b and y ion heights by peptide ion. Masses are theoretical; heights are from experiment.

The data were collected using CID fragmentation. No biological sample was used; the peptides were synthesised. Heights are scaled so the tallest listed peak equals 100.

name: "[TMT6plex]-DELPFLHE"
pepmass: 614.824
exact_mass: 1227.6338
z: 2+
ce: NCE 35
moz: [285.119,345.197,398.203,474.240,541.298,545.272,587.324,642.325,684.377,755.409,831.445,884.451,944.529]
h: [28,4,6,8,41,1,30,8,2,4,33,1,100]
ann: ["y2","b1","y3","b2","b7++","y4","b3","y5","b4","y6","b5","y7","b6"]

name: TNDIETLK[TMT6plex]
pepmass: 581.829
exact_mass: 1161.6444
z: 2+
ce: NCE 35
moz: [216.098,331.125,360.229,376.276,416.771,444.209,474.284,489.360,531.306,590.407,674.299,719.450,787.383,832.534,947.561]
h: [5,24,2,100,4,22,4,32,74,42,11,61,28,9,8]
ann: ["b2","b3","y4++","y1","y5++","b4","y6++","y2","y7++","y3","b6","y4","b7","y5","y6"]

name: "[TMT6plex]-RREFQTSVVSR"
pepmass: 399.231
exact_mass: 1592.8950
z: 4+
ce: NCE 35
moz: [175.119,181.113,224.477,230.648,262.151,271.690,273.499,316.186,336.211,349.868,361.219,378.879,386.271,388.717,403.551,409.745,411.902,444.924,460.288,462.251,473.775,473.935,524.298,526.772,542.372,547.320,567.815,604.823,617.349,648.367,666.883]
h: [11,5,6,3,31,10,3,18,5,28,100,80,5,33,2,5,18,4,42,3,12,8,7,2,2,14,23,1,29,5,3]
ann: ["y1","y3++","b3+++","y4++","y2","b2++","b4+++","b5+++","b3++","b6+++","y3","b7+++","b1","y7++","y10+++","b4++","b8+++","b9+++","y4","y8++","b5++","b10+++","b6++","y9++","b2","y5","b7++","y10++","b8++","y6","b9++"]

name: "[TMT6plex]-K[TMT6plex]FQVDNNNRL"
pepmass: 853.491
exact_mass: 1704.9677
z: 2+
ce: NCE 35
moz: [402.246,516.289,538.829,587.428,595.850,630.332,652.872,709.893,734.497,745.359,787.944,844.427,862.555,961.624,972.486,1076.651,1119.554,1190.693,1304.736,1418.779]
h: [1,2,6,14,2,96,3,5,6,6,22,17,5,6,4,100,15,2,2,2]
ann: ["y3","y4","b5++","b1","b6++","y5","b7++","b8++","b2","y6","b9++","y7","b3","b4","y8","b5","y9","b6","b7","b8"]

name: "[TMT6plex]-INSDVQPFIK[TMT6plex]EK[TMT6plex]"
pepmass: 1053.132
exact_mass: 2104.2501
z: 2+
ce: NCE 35
moz: [343.254,376.276,457.297,505.318,544.329,610.394,659.356,674.424,723.958,758.425,781.471,800.977,824.987,862.576,865.498,882.009,886.483,975.660,983.536,1122.729,1130.604,1219.781,1243.688,1347.840,1446.908,1561.935,1600.946,1648.967,1729.989,1763.010]
h: [6,9,6,6,4,15,76,3,25,27,3,9,1,34,15,10,64,28,3,6,9,100,12,15,39,6,4,4,7,12]
ann: ["b1","y1","b2","y2","b3","y6++","b4","y7++","y8++","b5","y9++","b10++","y10++","y3","b11++","y11++","b6","y4","b7","y5","b8","y6","b9","y7","y8","y9","b10","y10","b11","y11"]

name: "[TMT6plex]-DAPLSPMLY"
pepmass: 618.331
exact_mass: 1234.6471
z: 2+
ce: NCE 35
moz: [295.165,345.197,416.234,513.287,523.258,626.371,713.403,891.464,941.496,1054.580]
h: [8,8,8,8,92,27,100,4,54,8]
ann: ["y2","b1","b2","b3","y4","b4","b5","y8","b7","b8"]

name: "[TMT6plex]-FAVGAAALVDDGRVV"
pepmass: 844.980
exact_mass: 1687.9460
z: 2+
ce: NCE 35
moz: [373.256,377.239,430.277,448.276,472.264,507.783,543.301,545.304,547.344,571.812,604.366,656.865,660.331,675.403,736.907,746.440,759.400,786.441,817.477,872.484,930.561,943.521,1014.558,1029.629,1085.595,1142.616,1144.656,1241.685,1259.683,1312.722,1316.705]
h: [3,32,100,53,2,1,6,72,44,1,25,7,14,38,83,46,12,39,54,15,44,25,25,29,15,78,78,36,79,33,2]
ann: ["y3","b1","y4","b2","y9++","y10++","y11++","y5","b3","y12++","b4","y14++","y6","b5","b13++","b6","y7","b14++","b7","y8","b8","y9","y10","b9","y11","y12","b10","y13","b11","y14","b12"]

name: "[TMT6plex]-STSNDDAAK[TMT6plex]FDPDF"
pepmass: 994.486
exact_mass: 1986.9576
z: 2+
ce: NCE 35
moz: [619.325,674.859,734.352,748.393,785.865,805.907,849.379,854.433,911.947,920.416,1139.593,1254.620]
h: [1,4,7,4,3,100,8,2,25,4,4,2]
ann: ["b4","b9++","b5","b10++","y12++","b11++","b6","b12++","b13++","b7","y8","y9"]

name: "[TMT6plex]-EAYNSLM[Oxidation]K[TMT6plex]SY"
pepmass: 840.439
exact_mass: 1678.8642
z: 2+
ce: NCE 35
moz: [359.213,430.250,544.286,593.313,625.818,626.371,706.386,707.356,749.902,773.406,794.388,886.491,907.472,973.523,1054.508,1087.566,1250.629,1321.666]
h: [50,40,6,50,3,37,63,57,100,46,44,18,37,26,22,35,25,38]
ann: ["b1","b2","y7++","b3","y8++","y3","b8++","b4","b9++","y4","b5","y5","b6","y6","b7","y7","y8","y9"]

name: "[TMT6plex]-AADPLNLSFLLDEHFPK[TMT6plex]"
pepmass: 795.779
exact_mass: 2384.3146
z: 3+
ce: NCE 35
moz: [301.207,372.244,376.276,379.232,443.753,473.328,487.271,501.266,557.808,584.324,614.350,620.397,687.885,697.408,731.401,757.456,787.943,811.451,844.964,883.470,886.498,901.506,924.535,950.033,957.004,1001.525,1005.530,1007.546,1011.567,1043.065,1114.609,1158.636,1227.693,1271.720,1374.762,1384.804,1461.794,1499.831,1628.873]
h: [4,3,19,6,5,100,50,8,7,8,7,34,5,14,6,16,6,18,3,51,10,1,8,64,61,17,3,2,9,1,21,9,4,7,2,6,2,10,8]
ann: ["b1","b2","y1","y4++","y5++","y2","b3","y6++","y7++","b4","y8++","y3","y9++","b5","y10++","y4","y11++","b6","y12++","b14++","y5","y13++","b7","y14++","b15++","y6","b16++","y15++","b8","y16++","y7","b9","y8","b10","y9","b11","y10","b12","b13"]

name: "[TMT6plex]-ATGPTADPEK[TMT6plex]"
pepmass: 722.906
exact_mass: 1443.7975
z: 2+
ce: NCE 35
moz: [301.207,376.276,402.255,459.276,493.771,505.318,556.329,572.806,602.371,657.377,728.414,788.435,843.441,986.536,1043.557,1069.536,1144.605]
h: [4,13,4,4,5,2,1,2,100,3,1,1,100,3,4,5,3]
ann: ["b1","y1","b2","b3","y7++","y2","b4","y9++","y3","b5","b6","y5","b7","y7","y8","b9","y9"]

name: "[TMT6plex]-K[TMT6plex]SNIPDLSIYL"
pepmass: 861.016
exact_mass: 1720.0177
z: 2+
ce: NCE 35
moz: [295.165,557.337,587.428,613.879,657.395,674.460,713.937,788.503,795.469,820.445,901.587,1113.667,1226.751,1313.783,1426.867]
h: [1,44,3,16,36,1,39,4,100,6,16,3,2,2,2]
ann: ["y2","b6++","b1","b7++","b8++","b2","b9++","b3","b10++","y7","b4","b6","b7","b8","b9"]

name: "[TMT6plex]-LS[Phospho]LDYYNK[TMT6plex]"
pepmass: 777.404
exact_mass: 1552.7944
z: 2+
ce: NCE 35
moz: [343.254,376.276,466.240,490.319,510.253,522.782,606.281,623.337,653.382,738.364,816.445,901.427,931.472,1044.556,1064.490,1178.533,1211.555]
h: [15,32,3,16,6,2,5,5,21,45,100,12,38,46,8,10,4]
ann: ["b1","y1","y5++","y2","b2","y6++","y7++","b3","y3","b4","y4","b5","y5","y6","b6","b7","y7"]

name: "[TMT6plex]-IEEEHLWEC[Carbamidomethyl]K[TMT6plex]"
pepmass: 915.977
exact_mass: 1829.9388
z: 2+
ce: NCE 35
moz: [343.254,376.276,434.224,472.297,490.766,536.306,601.339,615.811,648.327,665.349,680.332,728.342,730.382,744.853,851.428,867.441,964.512,980.525,1101.571,1166.604,1230.614,1295.647,1359.656,1455.678,1488.699]
h: [10,12,1,25,2,50,30,37,3,41,2,77,61,8,100,60,45,61,54,29,29,37,21,7,23]
ann: ["b1","y1","b5++","b2","b6++","y2","b3","y7++","b8++","y3","y8++","b9++","b4","y9++","y4","b5","y5","b6","y6","b7","y7","b8","y8","b9","y9"]